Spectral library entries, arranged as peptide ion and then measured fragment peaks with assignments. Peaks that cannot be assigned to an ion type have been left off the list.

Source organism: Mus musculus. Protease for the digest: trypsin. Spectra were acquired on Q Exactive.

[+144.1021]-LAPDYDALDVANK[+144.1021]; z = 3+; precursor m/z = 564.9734
136.076 398 immonium Y
145.108 237 whole tag
229.118 92 int. LD
258.193 93 b1+
279.098 107 int. DY
291.215 881 y1+
300.155 75 int. DAL
329.230 348 b2+
388.231 150 y2-NH3+
405.258 584 y2+
459.269 102 y3-NH3+
476.295 961 y3+
491.178 155 int. PDYD
541.311 755 b4+
562.215 135 int. PDYDA
575.364 372 y4+
673.361 65 y5-NH3+
676.379 53 a5+
690.385 435 y5+
704.375 239 b5+
803.474 67 y6+
819.401 999 b6+
890.438 578 b7+
1118.550 191 b9+
Assignment confidence: 99%

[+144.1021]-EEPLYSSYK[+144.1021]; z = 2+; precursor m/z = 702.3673
136.076 99 immonium Y
145.109 999 whole tag
246.156 176 a1+
274.152 191 b1+
274.187 39 y1-NH3+
291.214 327 y1+
374.207 25 int. PLY
375.199 73 a2+
403.194 177 b2+
454.279 187 y2+
500.247 80 b3+
541.310 131 y3+
585.337 36 a4+
613.333 90 b4+
628.342 208 y4+
791.406 160 y5+
904.487 51 y6+
1001.542 194 y7+
Assignment confidence: 99%

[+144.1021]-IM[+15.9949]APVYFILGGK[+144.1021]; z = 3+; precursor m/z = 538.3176
120.081 580 immonium F
136.076 309 immonium Y
145.108 55 whole tag
233.165 44 int. FI-CO
258.193 25 b1+
261.158 20 int. FI
283.144 35 int. YF-CO
291.215 148 y1+
311.138 19 int. YF
348.236 214 y2+
405.229 97 b2+
405.257 999 y3+
412.267 40 b3-CH4SO+
448.271 42 a3+
476.266 357 b3+
518.342 507 y4+
573.320 34 b4+
608.390 37 b5-CH4SO+
631.426 78 y5+
644.392 59 a5+
672.387 543 b5+
771.452 54 b6-CH4SO+
778.495 23 y6+
807.456 151 a6+
835.451 679 b6+
954.523 82 a7+
982.519 259 b7+
1095.599 19 b8+
Assignment confidence: 99%

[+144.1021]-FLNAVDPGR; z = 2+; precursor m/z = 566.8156
120.081 37 immonium F
145.109 141 whole tag
155.082 22 int. PG
158.092 32 y1-NH3+
175.119 201 y1+
215.114 23 y2-NH3+
228.134 11 int. LN
232.141 17 y2+
264.183 41 a1+
292.178 111 b1+
311.183 25 y3-H2O+
312.166 119 y3-NH3+
329.193 999 y3+
405.262 38 b2+
427.193 15 y4-NH3+
491.307 18 a3+
519.305 113 b3+
562.348 20 a4+
590.342 126 b4+
614.327 21 y6+
689.411 31 b5+
728.369 40 y7+
787.409 14 b6-NH3+
804.437 86 b6+
841.453 58 y8+
Assignment confidence: 99%

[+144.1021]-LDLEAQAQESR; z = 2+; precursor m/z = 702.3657
101.071 49 immonium Q
145.108 611 whole tag
158.093 84 y1-NH3+
175.119 370 y1+
200.103 127 int. AQ
230.198 170 a1+
245.124 110 y2-NH3+
258.193 315 b1+
262.151 525 y2+
311.135 59 int. EAQ-H2O
329.144 76 int. EAQ
358.160 61 int. DLE
373.220 999 b2+
458.309 127 a3+
486.304 230 b3+
502.225 52 y4-NH3+
519.253 90 y4+
587.352 73 a4+
590.288 194 y5+
615.347 464 b4+
686.385 215 b5+
718.347 215 y6+
789.385 664 y7+
814.443 150 b6+
885.480 82 b7+
900.418 52 y8-H2O+
918.428 494 y8+
1014.488 46 y9-NH3+
1031.512 639 y9+
1129.516 99 y10-NH3+
1146.537 691 y10+
Assignment confidence: 99%